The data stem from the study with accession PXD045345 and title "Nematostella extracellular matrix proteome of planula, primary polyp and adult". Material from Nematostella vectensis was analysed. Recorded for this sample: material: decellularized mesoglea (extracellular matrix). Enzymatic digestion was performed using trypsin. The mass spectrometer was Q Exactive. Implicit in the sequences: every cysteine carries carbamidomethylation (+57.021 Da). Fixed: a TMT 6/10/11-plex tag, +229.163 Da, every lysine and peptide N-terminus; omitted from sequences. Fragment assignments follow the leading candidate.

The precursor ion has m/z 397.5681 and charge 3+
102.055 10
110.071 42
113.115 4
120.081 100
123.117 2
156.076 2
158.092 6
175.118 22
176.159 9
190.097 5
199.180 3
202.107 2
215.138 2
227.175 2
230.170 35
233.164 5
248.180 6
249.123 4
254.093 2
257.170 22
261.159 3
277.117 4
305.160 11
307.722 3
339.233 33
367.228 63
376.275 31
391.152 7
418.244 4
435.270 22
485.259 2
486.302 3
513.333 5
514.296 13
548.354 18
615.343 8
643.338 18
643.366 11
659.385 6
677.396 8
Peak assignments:
175.118	y1
435.270	y3
548.354	y4
677.396	y5
367.228	b1
514.296	b2
643.338	b3
158.092	y1-NH3
305.160	y2-NH3
418.244	y3-NH3
659.385	y5-H2O
339.233	a1
486.302	a2
615.343	a3
199.180	int(IL-CO)
227.175	int(IL)
233.164	int(LF-CO)
249.123	int(FE-CO)
261.159	int(LF)
277.117	int(FE)
102.055	imm E
110.071	imm H
120.081	imm F
230.170	whole tag
Rank 1: HFEILFR
Posterior probability: 0.99
Mods: only the fixed ones | Formula: C55[13C]4H88N13[15N]O12 | Calculated mass: 1189.6811 Da | Mass error: +1.2 ppm | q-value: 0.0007 | Precursor neutral mass: 1189.682 Da | Order not shown by the fragments: L5-F6